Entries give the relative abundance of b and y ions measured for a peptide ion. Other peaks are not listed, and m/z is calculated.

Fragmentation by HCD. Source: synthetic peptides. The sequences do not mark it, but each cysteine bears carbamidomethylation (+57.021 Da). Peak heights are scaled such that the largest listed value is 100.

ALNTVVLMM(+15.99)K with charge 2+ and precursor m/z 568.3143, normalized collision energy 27
  <637.341, 100.0> = y5
  <951.500, 77.5> = y8
  <736.410, 51.0> = y6
  <185.128, 42.0> = b2
  <837.457, 37.8> = y7
  <538.273, 33.7> = y4
  <425.189, 25.1> = y3
  <147.113, 19.1> = y1
  <400.219, 17.8> = b4
  <299.171, 15.7> = b3
  <294.148, 14.0> = y2
  <499.287, 10.1> = b5
  <476.254, 9.5> = y8^2
  <842.480, 8.3> = b8
  <598.356, 4.4> = b6
  <711.440, 1.9> = b7
  <532.796, 1.5> = y9^2

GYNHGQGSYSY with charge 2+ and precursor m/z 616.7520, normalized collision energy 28
  <269.113, 100.0> = y2
  <182.081, 78.4> = y1
  <964.391, 21.7> = b9
  <801.327, 18.4> = b8
  <657.274, 13.1> = b6
  <1051.423, 13.0> = b10
  <526.215, 9.6> = b10^2
  <714.295, 7.9> = b7
  <472.194, 7.0> = b4
  <529.215, 5.5> = b5
  <432.177, 5.4> = y3
  <401.167, 3.0> = b8^2
  <482.699, 2.5> = b9^2
  <221.092, 2.1> = b2
  <576.230, 1.5> = y5
  <1012.412, 1.3> = y9
  <761.310, 0.7> = y7
  <335.135, 0.6> = b3
  <519.209, 0.5> = y4
  <898.369, 0.5> = y8
  <329.141, 0.4> = b6^2
  <357.651, 0.4> = b7^2
  <704.289, 0.2> = y6

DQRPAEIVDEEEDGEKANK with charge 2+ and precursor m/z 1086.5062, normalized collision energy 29
  <1028.993, 100.0> = y18^2
  <956.432, 31.3> = b17^2
  <646.352, 28.0> = y6
  <1013.453, 24.3> = b18^2
  <1024.506, 19.9> = b9
  <332.193, 13.5> = y3
  <460.288, 13.2> = y4
  <909.479, 12.6> = b8
  <1148.507, 11.7> = y10
  <400.194, 10.8> = b3
  <261.156, 8.1> = y2
  <964.963, 7.8> = y17^2
  <890.421, 7.6> = y8
  <1526.661, 5.2> = b13
  <761.379, 4.9> = y7
  <1282.591, 4.7> = b11
  <697.326, 4.5> = b6
  <1411.634, 4.5> = b12
  <810.410, 4.2> = b7
  <1153.548, 4.0> = b10
  <1019.464, 2.9> = y9
  <1263.534, 2.3> = y11
  <589.330, 2.0> = y5

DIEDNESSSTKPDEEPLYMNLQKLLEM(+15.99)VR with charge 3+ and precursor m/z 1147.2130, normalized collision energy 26
  <1117.563, 100.0> = y18^2
  <882.481, 48.2> = y14^2
  <776.433, 37.7> = y6
  <777.413, 31.0> = y12^2
  <716.273, 29.3> = b6
  <1032.587, 26.6> = y8
  <1362.683, 26.0> = y23^2
  <1011.524, 25.0> = y16^2
  <663.349, 24.4> = y5
  <904.528, 23.2> = y7
  <1676.677, 21.5> = b15
  <1390.755, 18.2> = y11
  <1259.714, 17.8> = y10
  <1181.611, 17.1> = y19^2
  <550.265, 17.0> = y4
  <1319.167, 17.0> = y22^2
  <1204.526, 15.9> = b21^2
  <175.119, 15.5> = y1
  <695.881, 15.3> = y11^2
  <229.118, 15.0> = b2
  <630.361, 13.7> = y10^2
  <421.223, 12.2> = y3
  <1275.651, 11.5> = y21^2
  <947.002, 11.4> = y15^2
  <1418.592, 9.7> = b13
  <1206.512, 9.7> = b11
  <1232.135, 9.1> = y20^2
  <1389.145, 8.8> = b24^2
  <943.911, 8.4> = b17^2
  <803.305, 8.4> = b7
  <358.161, 8.3> = b3
  <573.339, 7.8> = y9^2
  <473.188, 7.1> = b4
  <1025.442, 6.7> = b18^2
  <1069.037, 6.7> = y17^2
  <587.231, 6.4> = b5
  <1510.208, 5.2> = b26^2
  <1553.818, 5.1> = y12
  <1078.417, 5.1> = b10
  <1427.204, 4.8> = y24^2
  <516.797, 4.5> = y8^2
  <1763.955, 4.3> = y14
  <1541.739, 4.1> = y26^2
  <274.187, 4.1> = y2
  <838.842, 4.0> = b15^2
  <1886.814, 3.6> = b17
  <1445.687, 3.3> = b25^2
  <1606.260, 3.2> = y27^2
  <452.768, 2.9> = y7^2

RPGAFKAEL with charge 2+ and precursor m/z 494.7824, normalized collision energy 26
  <429.235, 100.0> = b8^2
  <657.383, 45.0> = b6
  <728.420, 40.0> = b7
  <529.288, 21.5> = b5
  <364.714, 18.5> = b7^2
  <832.456, 9.2> = y8
  <261.145, 8.3> = y2
  <332.182, 5.3> = y3
  <382.220, 5.1> = b4
  <132.102, 4.7> = y1
  <857.463, 4.5> = b8
  <254.161, 4.1> = b2
  <460.277, 3.4> = y4
  <607.345, 1.5> = y5
  <735.404, 0.8> = y7
  <416.732, 0.7> = y8^2

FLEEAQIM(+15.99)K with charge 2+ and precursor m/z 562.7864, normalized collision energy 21
  <864.413, 100.0> = y7
  <261.160, 66.4> = b2
  <735.371, 32.4> = y6
  <606.328, 20.0> = y5
  <390.202, 16.2> = b3
  <147.113, 13.3> = y1
  <489.252, 13.2> = y8^2
  <519.245, 11.3> = b4
  <535.291, 10.6> = y4
  <432.710, 9.9> = y7^2
  <978.460, 8.3> = b8
  <294.148, 8.1> = y2
  <407.232, 7.4> = y3
  <977.497, 7.0> = y8
  <718.341, 5.3> = b6
  <590.282, 3.1> = b5
  <831.425, 2.9> = b7

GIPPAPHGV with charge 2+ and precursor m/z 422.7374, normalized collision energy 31
  <577.309, 100.0> = y6
  <337.685, 91.5> = y7^2
  <409.219, 82.8> = y4
  <289.158, 43.5> = y6^2
  <674.362, 31.3> = y7
  <312.167, 30.2> = y3
  <175.108, 22.7> = y2
  <171.113, 18.3> = b2
  <480.257, 18.2> = y5
  <118.086, 16.4> = y1

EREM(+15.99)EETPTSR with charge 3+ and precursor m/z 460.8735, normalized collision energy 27
  <460.251, 100.0> = y4
  <230.629, 37.6> = y4^2
  <561.299, 24.8> = y5
  <820.314, 15.7> = b6
  <691.272, 14.3> = b5
  <921.362, 9.6> = b7
  <461.185, 8.6> = b7^2
  <363.199, 8.3> = y3
  <562.229, 6.6> = b4
  <690.342, 3.7> = y6
  <410.661, 3.6> = b6^2
  <281.153, 3.4> = y5^2
  <175.119, 3.2> = y1
  <415.194, 2.6> = b3
  <286.151, 2.0> = b2
  <346.139, 1.6> = b5^2

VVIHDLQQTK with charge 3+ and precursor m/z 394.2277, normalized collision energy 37
  <435.227, 100.0> = y7^2
  <732.389, 68.9> = y6
  <248.160, 42.7> = y2
  <147.113, 41.3> = y1
  <617.362, 36.7> = y5
  <869.448, 23.3> = y7
  <376.219, 21.7> = y3
  <504.278, 13.8> = y4
  <199.144, 13.0> = b2
  <564.314, 5.9> = b5
  <491.769, 4.5> = y8^2
  <225.147, 0.9> = b4^2
  <449.287, 0.6> = b4
  <312.228, 0.6> = b3

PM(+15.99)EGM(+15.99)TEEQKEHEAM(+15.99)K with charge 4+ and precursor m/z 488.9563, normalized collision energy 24
  <573.266, 100.0> = y9^2
  <688.312, 32.6> = y11^2
  <637.788, 31.4> = y10^2
  <578.195, 26.4> = b5
  <431.159, 23.3> = b4
  <508.745, 19.9> = y8^2
  <494.228, 16.3> = y4
  <570.243, 15.2> = y14^3
  <679.243, 13.1> = b6
  <487.199, 13.1> = b12^3
  <619.255, 12.9> = y15^3
  <365.185, 9.4> = y3
  <459.210, 9.3> = y11^3
  <444.716, 8.5> = y7^2
  <245.095, 7.1> = b2
  <339.499, 6.8> = y8^3
  <425.528, 6.3> = y10^3
  <661.766, 5.8> = b11^2
  <527.229, 5.6> = y13^3

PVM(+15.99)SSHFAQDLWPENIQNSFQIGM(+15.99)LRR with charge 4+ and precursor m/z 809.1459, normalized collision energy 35
  <909.968, 100.0> = y15^2
  <558.743, 92.5> = b10^2
  <1229.562, 21.6> = b11
  <175.119, 21.5> = y1
  <796.920, 19.6> = y13^2
  <606.981, 17.6> = y15^3
  <861.441, 16.7> = y14^2
  <197.128, 15.6> = b2
  <1116.478, 14.8> = b10
  <655.287, 12.3> = b6
  <437.200, 11.8> = b8^2
  <683.356, 11.1> = y11^2
  <501.229, 10.8> = b9^2
  <1003.007, 9.6> = y16^2
  <802.355, 8.7> = b7
  <401.681, 8.0> = b7^2
  <328.147, 7.8> = b6^2
  <344.164, 7.6> = b3
  <873.392, 6.8> = b8
  <860.432, 5.6> = y21^3
  <615.285, 5.4> = b11^2
  <1059.549, 5.0> = y17^2
  <1001.451, 4.9> = b9
  <739.898, 4.7> = y12^2
  <1415.641, 4.3> = b12
  <619.327, 3.6> = y10^2
  <518.228, 2.8> = b5

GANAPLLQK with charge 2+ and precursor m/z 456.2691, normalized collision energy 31
  <598.392, 100.0> = y5
  <243.109, 33.8> = b3
  <388.255, 26.6> = y3
  <129.066, 22.0> = b2
  <669.429, 21.9> = y6
  <783.472, 19.8> = y7
  <275.171, 18.1> = y2
  <147.113, 12.6> = y1
  <501.340, 11.9> = y4
  <299.700, 11.5> = y5^2
  <314.146, 10.8> = b4
  <637.367, 0.9> = b7